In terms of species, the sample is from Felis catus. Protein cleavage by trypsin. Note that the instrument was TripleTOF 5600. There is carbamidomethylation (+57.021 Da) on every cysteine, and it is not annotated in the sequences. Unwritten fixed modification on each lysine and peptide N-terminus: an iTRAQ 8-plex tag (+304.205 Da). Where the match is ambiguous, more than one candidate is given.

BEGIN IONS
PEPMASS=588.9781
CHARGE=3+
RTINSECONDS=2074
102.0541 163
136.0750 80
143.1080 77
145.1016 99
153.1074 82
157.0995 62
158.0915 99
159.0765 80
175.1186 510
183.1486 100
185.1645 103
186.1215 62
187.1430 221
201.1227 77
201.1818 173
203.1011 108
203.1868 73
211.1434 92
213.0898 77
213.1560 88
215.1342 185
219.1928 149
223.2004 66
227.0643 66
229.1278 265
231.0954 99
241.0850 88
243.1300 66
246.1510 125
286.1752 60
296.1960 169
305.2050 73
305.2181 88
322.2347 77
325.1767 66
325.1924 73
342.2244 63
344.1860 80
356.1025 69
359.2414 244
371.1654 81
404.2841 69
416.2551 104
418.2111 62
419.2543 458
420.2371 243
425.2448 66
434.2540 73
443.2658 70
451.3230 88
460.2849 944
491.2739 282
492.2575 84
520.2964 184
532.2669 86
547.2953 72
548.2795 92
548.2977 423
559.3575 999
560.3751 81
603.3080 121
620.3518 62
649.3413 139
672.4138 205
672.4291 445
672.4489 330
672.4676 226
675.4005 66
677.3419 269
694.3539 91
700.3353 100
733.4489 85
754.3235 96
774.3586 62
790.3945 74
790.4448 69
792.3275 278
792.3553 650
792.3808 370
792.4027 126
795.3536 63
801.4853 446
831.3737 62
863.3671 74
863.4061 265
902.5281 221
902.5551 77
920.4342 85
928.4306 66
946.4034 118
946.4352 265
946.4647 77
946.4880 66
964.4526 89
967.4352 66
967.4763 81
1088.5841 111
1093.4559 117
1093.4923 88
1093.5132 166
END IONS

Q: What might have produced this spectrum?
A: NEEDATELVTLAR
Match probability: 0.99
Competing matches: nothing close

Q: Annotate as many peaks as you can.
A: imm E at 102.0541 | y1-NH3 at 158.0915 | y1 at 175.1186 | int(VT) at 201.1227 | int(TE-CO) at 203.1011 | y2-NH3 at 229.1278 | int(TE) at 231.0954 | int(TLA) at 286.1752 | y3 at 359.2414 | b1 at 419.2543 | y4-NH3 at 443.2658 | y4 at 460.2849 | a2 at 520.2964 | b2 at 548.2977 | y5 at 559.3575 | a3 at 649.3413 | y6 at 672.4489 | b3 at 677.3419 | b4-H2O at 774.3586 | b4 at 792.3553 | y7 at 801.4853 | b5 at 863.4061 | y8 at 902.5281 | b6-H2O at 946.4352 | b6 at 964.4526 | y10 at 1088.5841 | b7 at 1093.4923

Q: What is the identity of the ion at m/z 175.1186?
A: The ion at m/z 175.1186 is y1, corresponding to the last residue (R), charge 1+.